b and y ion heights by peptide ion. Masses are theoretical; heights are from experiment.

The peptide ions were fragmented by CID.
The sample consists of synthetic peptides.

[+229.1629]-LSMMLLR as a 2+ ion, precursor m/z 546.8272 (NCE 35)
175.119 23 y1
288.203 3 y2
343.254 17 b1
401.287 3 y3
430.286 9 b2
532.328 7 y4
561.327 21 b3
663.368 9 y5
692.367 65 b4
750.400 51 y6
805.451 100 b5
918.535 49 b6

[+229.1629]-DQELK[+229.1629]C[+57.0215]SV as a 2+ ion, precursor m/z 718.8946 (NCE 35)
345.197 59 b1
365.149 2 y3
473.256 17 b2
536.824 81 b5++
546.800 2 y7++
602.298 100 b3
616.839 60 b6++
660.355 93 b7++
722.407 5 y4
835.491 57 y5
964.534 22 y6
1072.640 5 b5
1092.592 59 y7

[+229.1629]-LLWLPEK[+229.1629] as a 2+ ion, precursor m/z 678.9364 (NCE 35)
343.254 23 b1
376.276 17 y1
456.338 32 b2
505.318 3 y2
602.371 100 y3
642.418 50 b3
715.455 37 y4
755.502 60 b4
901.534 34 y5
981.597 6 b6
1014.619 25 y6

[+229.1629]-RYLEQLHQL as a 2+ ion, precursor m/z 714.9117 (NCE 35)
260.160 2 y2
386.271 4 b1
396.234 2 b4++
397.219 11 y3
460.264 9 b5++
510.303 2 y4
516.806 16 b6++
549.335 2 b2
585.335 100 b7++
638.362 7 y5
649.364 84 b8++
662.419 6 b3
767.405 2 y6
791.461 21 b4
880.489 1 y7
919.520 15 b5
1032.604 38 b6
1043.552 4 y8
1169.663 20 b7

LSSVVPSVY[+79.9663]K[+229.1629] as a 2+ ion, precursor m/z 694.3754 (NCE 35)
288.155 4 b3
376.276 6 y1
387.224 3 b4
451.733 40 y5++
486.292 18 b5
501.267 11 y6++
550.801 2 y7++
583.345 1 b6
594.317 2 y8++
619.305 10 y2
670.377 2 b7
718.374 2 y3
769.445 3 b8
805.406 4 y4
902.459 100 y5
1001.527 8 y6
1012.475 2 b9
1100.595 7 y7

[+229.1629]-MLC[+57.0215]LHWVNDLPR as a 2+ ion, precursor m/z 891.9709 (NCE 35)
272.172 6 y2
361.211 17 b1
385.256 77 y3
474.295 15 b2
500.283 17 y4
518.770 2 y8++
535.777 8 b6++
585.312 6 b7++
614.326 13 y5
634.325 25 b3
642.333 6 b8++
699.847 34 b9++
711.869 4 y11++
713.394 36 y6
747.409 30 b4
756.389 15 b10++
884.468 30 b5
899.473 28 y7
1036.532 28 y8
1070.548 21 b6
1149.616 11 y9
1169.616 19 b7
1283.659 6 b8
1309.647 19 y10
1398.686 100 b9
1422.731 9 y11
1511.770 17 b10
1608.823 11 b11

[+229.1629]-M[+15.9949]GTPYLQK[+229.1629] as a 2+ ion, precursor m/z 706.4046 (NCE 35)
376.276 31 y1
377.206 16 b1
390.744 2 y4++
434.227 6 b2
504.334 25 y2
518.305 1 y7++
535.275 50 b3
617.418 13 y3
632.328 10 b4
780.482 4 y4
795.391 9 b5
877.534 100 y5
908.475 11 b6
978.582 7 y6
1035.604 32 y7
1036.533 35 b7

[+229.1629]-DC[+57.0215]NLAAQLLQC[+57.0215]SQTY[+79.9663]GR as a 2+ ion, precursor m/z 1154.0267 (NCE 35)
345.197 17 b1
475.170 7 y3
505.228 10 b2
576.218 11 y4
619.271 43 b3
653.286 2 y10++
704.276 31 y5
717.316 3 y11++
732.355 60 b4
788.353 6 y13++
791.308 32 y6
803.392 86 b5
844.895 2 y14++
874.429 68 b6
951.339 14 y7
981.932 8 y16++
1002.488 100 b7
1079.398 18 y8
1115.572 99 b8
1192.482 53 y9
1228.656 86 b9
1305.566 43 y10
1356.714 53 b10
1433.624 2 y11
1504.661 51 y12
1516.745 19 b11
1575.698 45 y13
1603.777 11 b12
1688.783 10 y14
1731.836 13 b13
1802.826 6 y15
1832.883 7 b14
1962.856 17 y16